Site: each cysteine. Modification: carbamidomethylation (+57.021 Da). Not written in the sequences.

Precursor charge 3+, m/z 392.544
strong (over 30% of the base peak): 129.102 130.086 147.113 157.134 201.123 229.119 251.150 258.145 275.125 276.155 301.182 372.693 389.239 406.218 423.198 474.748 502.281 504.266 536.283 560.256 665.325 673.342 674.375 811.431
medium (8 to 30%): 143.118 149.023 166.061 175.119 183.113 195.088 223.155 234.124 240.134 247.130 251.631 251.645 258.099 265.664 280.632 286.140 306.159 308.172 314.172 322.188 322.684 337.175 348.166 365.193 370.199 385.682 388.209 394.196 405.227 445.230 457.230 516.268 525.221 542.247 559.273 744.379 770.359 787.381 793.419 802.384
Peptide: [+43.0058]-ALHHGIDLEK, 0.99
Calculated mass: 1174.6095 Da; Matched intensity: 47%; Bonds covered: 8 of 9; Source protein: Aspartate--tRNA ligase, cytoplasmic (DARS1, P14868); Location: 442-451; Taxon: Homo sapiens; Residues whose order the peaks leave open: A1-L2
Annotation:
129.102: y1-H2O
130.086: y1-NH3
147.113: y1
251.631: b4 2+
258.145: y2-H2O
276.155: y2
286.140: int GID
308.172: int HGI
365.193: b3
388.209: int LHH
389.239: y3
394.196: b7 2+
406.218: y7 2+
423.198: int HGID
445.230: int LHHG
474.748: y8 2+
504.266: y4
559.273: b5
674.375: y6
787.381: b7
793.419: y7-H2O
811.431: y7

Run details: Material from Homo sapiens was analysed. Experimental condition: clinical group: histologically normal; time: adult; material: CD4+ T cells; extract: basic reversed-phase peptide fractionation; method: basic reversed-phase fractionation, LTQ Orbitrap Elite; fraction: 15. The protease here was trypsin. Method used for fragmentation: HCD.